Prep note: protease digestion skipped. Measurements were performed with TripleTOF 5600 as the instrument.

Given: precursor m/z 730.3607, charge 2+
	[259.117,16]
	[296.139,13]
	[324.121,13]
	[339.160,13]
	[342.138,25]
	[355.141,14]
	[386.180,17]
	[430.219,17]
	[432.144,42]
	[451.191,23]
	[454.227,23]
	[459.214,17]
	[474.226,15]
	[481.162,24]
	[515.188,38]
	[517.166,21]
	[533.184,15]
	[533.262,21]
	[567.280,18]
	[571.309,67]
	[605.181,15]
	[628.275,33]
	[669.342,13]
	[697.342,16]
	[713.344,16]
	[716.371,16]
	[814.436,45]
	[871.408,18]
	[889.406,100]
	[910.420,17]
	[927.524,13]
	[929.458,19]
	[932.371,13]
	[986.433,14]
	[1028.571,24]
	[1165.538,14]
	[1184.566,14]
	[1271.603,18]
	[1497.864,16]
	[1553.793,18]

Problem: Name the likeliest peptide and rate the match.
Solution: [Acetyl]-MEETIKDPPTSAV
Confidence in the match: 99%
Also possible: nothing close

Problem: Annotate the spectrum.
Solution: 432.144 -> b3, 454.227 -> int PPTSA, 515.188 -> b4-H2O, 533.184 -> b4, 533.262 -> b9-H2O++, 571.309 -> y6, 628.275 -> b5-H2O, 814.436 -> y8, 871.408 -> b7-H2O, 889.406 -> b7, 927.524 -> y9, 986.433 -> b8, 1028.571 -> y10, 1184.566 -> b10, 1271.603 -> b11

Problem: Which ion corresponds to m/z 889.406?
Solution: The peak at m/z 889.406 is assigned to b7, which represents the first 7 residues (MEETIKD), charge 1+.

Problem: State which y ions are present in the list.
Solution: y6, y8, y9 and y10.

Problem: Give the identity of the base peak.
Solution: The peak at m/z 889.406 is b7: the first 7 residues (MEETIKD), charge 1+.